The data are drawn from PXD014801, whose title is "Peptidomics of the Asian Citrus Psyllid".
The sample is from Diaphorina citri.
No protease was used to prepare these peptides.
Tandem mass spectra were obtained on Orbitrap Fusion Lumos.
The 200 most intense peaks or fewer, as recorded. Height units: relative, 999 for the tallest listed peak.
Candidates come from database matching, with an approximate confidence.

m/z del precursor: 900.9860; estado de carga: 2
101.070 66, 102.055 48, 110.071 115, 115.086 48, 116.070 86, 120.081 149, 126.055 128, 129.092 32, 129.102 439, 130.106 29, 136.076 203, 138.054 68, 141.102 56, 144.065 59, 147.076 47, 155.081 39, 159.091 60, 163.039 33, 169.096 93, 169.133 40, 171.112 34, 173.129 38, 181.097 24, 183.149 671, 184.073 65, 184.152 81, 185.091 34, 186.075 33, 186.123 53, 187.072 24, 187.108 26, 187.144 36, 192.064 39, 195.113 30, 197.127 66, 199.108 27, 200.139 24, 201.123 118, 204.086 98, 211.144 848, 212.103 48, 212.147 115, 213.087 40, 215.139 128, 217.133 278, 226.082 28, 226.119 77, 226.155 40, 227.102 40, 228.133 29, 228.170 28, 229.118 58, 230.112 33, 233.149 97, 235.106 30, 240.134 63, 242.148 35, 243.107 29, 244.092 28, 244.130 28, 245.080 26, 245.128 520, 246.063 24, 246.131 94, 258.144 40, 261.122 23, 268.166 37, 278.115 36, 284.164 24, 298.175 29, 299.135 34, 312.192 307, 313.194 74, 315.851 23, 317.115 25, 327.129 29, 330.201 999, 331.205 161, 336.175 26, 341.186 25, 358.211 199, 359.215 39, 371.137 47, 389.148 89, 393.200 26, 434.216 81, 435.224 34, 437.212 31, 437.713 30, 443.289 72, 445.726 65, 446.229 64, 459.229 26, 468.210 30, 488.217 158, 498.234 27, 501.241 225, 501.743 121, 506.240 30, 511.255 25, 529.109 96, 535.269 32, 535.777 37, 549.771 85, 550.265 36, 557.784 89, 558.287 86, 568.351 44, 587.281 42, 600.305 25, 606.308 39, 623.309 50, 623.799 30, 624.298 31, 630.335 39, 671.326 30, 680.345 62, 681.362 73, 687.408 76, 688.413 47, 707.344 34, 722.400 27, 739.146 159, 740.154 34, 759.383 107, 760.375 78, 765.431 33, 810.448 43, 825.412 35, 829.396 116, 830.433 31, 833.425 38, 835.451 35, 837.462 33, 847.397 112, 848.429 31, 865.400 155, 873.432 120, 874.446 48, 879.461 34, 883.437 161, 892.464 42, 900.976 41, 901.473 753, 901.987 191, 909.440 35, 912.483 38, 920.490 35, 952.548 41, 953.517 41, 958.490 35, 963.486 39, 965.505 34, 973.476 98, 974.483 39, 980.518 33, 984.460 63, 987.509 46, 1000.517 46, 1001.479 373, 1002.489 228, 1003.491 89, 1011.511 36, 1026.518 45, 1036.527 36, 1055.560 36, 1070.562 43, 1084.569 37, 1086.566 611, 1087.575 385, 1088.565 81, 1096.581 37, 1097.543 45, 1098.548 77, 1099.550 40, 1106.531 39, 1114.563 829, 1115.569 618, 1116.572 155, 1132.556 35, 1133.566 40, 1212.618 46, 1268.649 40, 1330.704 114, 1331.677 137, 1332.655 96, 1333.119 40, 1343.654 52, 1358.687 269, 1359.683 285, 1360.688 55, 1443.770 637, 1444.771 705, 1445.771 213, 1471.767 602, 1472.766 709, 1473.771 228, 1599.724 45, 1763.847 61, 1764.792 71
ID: NYRPVENQIPFIPLT [high]
Precursor error: +0.2 ppm
Share of listed intensity explained: 50%
Cleavages seen: 11 of 14
From protein: Uncharacterized protein LOC103524922 (LOC103524922, A0A1S4ESW4)
Protein positions: 238-252
Precursor neutral mass: 1799.957 Da
Order not fixed by the main ion series: N1-Y2, P4-V5, L14-T15
Annotated peaks:
101.07 → Imm-Q
102.06 → y1-H2O
120.08 → Imm-F
136.08 → Imm-Y
215.14 → y2-H2O
233.15 → y2
278.12 → b2
312.19 → y3-H2O
313.19 → y3-H2O isotope
330.20 → y3
331.21 → y3 isotope
358.21 → IPF internal
359.22 → IPF internal isotope
434.22 → b3
437.21 → b7++
437.71 → b7++ isotope
443.29 → y4
501.24 → b8++
501.74 → b8++ isotope
557.78 → b9++
558.29 → b9++ isotope
568.35 → PFIPL internal
606.31 → b10++
630.34 → b5
671.33 → b11-NH3++
687.41 → y6
688.41 → y6 isotope
759.38 → b6
835.45 → y14-NH3++
873.43 → b7
892.46 → precursor-NH3++
984.46 → b8-NH3
1001.48 → b8
1002.49 → b8 isotope
1003.49 → b8 2nd isotope
1086.57 → a9
1087.58 → a9 isotope
1097.54 → b9-NH3
1114.56 → b9
1115.57 → b9 isotope
1116.57 → b9 2nd isotope
1358.69 → b11
1359.68 → b11 isotope
1360.69 → b11 2nd isotope
1443.77 → a12
1444.77 → a12 isotope
1445.77 → a12 2nd isotope
1471.77 → b12
1472.77 → b12 isotope
1473.77 → b12 2nd isotope